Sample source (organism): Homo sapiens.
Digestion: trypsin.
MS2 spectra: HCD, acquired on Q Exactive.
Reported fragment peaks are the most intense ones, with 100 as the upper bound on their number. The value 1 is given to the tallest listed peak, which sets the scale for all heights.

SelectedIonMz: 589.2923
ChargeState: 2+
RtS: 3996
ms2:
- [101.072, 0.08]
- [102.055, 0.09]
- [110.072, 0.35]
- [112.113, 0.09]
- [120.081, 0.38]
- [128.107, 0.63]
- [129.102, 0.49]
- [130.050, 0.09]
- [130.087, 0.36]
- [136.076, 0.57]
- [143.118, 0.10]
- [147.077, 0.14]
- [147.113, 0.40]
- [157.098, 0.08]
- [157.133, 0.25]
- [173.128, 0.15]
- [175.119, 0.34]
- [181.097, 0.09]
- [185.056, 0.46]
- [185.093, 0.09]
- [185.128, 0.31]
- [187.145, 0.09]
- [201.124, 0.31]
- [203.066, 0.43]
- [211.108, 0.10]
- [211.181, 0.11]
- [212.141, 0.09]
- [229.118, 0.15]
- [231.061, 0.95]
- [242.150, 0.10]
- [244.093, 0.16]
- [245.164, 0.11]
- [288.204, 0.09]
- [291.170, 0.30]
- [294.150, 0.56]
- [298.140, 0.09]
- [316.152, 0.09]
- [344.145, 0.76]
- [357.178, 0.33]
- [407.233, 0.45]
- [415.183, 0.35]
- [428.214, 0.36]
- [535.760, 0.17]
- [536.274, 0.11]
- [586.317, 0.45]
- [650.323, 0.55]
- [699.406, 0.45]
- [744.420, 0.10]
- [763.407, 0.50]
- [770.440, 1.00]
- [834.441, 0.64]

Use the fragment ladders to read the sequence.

Precursor at m/z 589.2923 and 2+, hence neutral mass 1176.570 Da.

y fragments, read from the C-terminus, starting with one water and one proton (19.018):
y1 147.113: +128.095 = K
y2 294.150: +147.037 = M(+15.99)
y3 407.233: +113.083 = L/I
y4 536.274: +129.041 = E
y5 650.323: +114.049 = N
y6 763.407: +113.084 = L/I
y7 834.441: +71.034 = A
Gap from the last y ion to MH+: 343.14 = residues left unassigned

The b ladder begins at 1.007 (a proton) and is read from the N-terminus:
b2 231.061: +230.054 = maybe D + D
b3 344.145: +113.084 = L/I
b4 415.183: +71.038 = A

Sequence with mass gaps: <230.054>LALNELM[+15.9949]K. Leu and Ile weigh the same, so both are written L.

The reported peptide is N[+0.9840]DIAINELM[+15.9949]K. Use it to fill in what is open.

N[+0.9840]D weighs 230.054, for the gap of 230.054.
Total: 1176.570 Da calculated, 1176.570 Da from the precursor.

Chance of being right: 98%
Peak labels:
imm(E)	102.055
y1-H2O	129.102
y1-NH3	130.087
y1	147.113
a2	203.066
b2	231.061
y2	294.150
a3	316.152
b3	344.145
internal INE	357.178
y3	407.233
b4	415.183
internal AINE	428.214
y4	536.274
y5-CH4SO	586.317
y5	650.323
y6-CH4SO	699.406
y6	763.407
y7-CH4SO	770.440
y7	834.441